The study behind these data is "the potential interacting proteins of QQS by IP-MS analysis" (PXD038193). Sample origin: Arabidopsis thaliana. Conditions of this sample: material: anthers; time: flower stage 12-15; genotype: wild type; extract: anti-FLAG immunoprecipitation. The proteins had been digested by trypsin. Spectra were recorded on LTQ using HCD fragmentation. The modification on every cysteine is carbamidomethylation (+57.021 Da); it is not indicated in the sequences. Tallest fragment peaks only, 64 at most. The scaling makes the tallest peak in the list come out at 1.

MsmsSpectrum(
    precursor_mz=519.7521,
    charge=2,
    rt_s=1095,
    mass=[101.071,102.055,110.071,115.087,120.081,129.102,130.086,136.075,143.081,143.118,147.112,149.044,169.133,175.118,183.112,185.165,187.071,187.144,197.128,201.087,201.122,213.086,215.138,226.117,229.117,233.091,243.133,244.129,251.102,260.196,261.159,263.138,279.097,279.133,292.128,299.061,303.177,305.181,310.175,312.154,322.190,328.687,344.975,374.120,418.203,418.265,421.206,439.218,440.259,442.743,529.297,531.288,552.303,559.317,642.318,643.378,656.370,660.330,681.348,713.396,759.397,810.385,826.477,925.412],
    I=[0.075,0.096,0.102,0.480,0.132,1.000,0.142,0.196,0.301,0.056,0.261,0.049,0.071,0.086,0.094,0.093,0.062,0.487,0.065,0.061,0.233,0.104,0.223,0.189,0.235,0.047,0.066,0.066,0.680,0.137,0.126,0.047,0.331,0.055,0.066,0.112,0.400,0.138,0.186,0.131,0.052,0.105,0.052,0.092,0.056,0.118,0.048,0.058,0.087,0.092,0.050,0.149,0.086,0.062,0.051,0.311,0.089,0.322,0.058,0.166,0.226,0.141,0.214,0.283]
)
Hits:
#1 IDEELEYK (confidence 99%)
Modified residues: none
Elemental formula: C46H71N9O18
Error: -2.0 ppm
Explained intensity: 29%
Bond coverage: 7 of 7
Order not shown by the fragments: none
Labelled peaks: 129.102: y1-18, 925.412: y7, 147.112: y1, 229.117: b2, 201.122: a2, 136.075: immonium Y, 310.175: y2, 130.086: y1-17, 810.385: y6, 102.055: immonium E, 552.303: y4, 681.348: y5, 439.218: y3, 421.206: y3-18